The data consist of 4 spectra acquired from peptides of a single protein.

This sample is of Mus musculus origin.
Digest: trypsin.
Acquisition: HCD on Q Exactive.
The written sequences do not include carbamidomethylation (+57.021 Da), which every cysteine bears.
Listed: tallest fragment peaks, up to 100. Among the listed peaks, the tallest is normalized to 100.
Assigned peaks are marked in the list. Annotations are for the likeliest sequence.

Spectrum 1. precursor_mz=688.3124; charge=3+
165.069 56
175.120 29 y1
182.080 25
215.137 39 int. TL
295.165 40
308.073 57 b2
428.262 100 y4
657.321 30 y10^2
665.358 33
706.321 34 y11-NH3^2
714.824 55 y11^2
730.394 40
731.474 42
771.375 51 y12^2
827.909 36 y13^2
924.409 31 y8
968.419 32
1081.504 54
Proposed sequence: M(+15.99)CTLIDK(+114.04)FDEHDGPVR, 0.99

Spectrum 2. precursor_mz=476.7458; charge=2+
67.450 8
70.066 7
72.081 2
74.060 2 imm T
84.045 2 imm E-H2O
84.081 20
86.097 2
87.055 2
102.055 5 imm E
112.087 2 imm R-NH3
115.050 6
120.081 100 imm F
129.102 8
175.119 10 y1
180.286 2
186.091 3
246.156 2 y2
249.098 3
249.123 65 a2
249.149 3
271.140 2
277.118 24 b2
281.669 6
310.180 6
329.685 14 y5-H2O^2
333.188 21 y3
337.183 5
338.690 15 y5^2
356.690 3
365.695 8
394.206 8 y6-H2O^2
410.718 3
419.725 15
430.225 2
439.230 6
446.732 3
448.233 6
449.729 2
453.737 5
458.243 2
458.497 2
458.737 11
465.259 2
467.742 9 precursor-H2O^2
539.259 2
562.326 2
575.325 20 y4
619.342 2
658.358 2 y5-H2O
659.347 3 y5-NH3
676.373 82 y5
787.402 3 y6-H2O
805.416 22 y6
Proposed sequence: FETK(+114.04)SAR, 0.99

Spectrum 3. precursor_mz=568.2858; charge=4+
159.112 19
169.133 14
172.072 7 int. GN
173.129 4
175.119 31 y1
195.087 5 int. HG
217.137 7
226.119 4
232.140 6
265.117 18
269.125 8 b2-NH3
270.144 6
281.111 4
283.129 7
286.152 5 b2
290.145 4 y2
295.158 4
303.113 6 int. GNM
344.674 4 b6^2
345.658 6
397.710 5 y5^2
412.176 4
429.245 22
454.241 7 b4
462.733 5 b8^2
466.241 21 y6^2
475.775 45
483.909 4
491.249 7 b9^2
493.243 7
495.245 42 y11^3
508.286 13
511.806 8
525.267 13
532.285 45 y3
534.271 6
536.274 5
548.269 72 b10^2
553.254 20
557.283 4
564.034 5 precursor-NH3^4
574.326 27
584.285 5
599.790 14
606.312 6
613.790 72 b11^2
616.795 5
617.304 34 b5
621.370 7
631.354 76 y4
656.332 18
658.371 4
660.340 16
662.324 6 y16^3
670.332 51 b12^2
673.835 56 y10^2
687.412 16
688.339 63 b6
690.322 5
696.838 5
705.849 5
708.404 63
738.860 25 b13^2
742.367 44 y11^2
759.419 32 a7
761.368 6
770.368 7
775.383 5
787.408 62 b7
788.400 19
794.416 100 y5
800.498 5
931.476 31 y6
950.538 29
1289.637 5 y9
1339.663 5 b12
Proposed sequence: ERPAYAVHGNMLHYVK(+114.04)DR, 0.99

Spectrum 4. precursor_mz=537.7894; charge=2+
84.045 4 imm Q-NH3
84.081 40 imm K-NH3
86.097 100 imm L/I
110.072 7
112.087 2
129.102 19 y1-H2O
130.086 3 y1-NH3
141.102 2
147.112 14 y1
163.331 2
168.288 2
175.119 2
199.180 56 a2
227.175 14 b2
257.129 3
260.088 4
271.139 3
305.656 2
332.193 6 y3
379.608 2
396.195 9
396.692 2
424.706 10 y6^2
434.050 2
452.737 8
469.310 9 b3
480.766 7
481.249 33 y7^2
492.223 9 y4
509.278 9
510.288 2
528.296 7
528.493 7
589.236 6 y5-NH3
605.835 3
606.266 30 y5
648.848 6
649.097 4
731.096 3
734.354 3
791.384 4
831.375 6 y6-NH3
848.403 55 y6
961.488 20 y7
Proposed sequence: ILK(+114.04)NCGQK, 0.99

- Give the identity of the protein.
  Coatomer subunit alpha (Copa, Q8CIE6).

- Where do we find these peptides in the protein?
  FETKSAR (5-11), MCTLIDKFDEHDGPVR (40-55), ERPAYAVHGNMLHYVKDR (322-339), ILKNCGQK (748-755).

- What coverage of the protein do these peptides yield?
  Residue count: 49 covered of 1224 total (4%).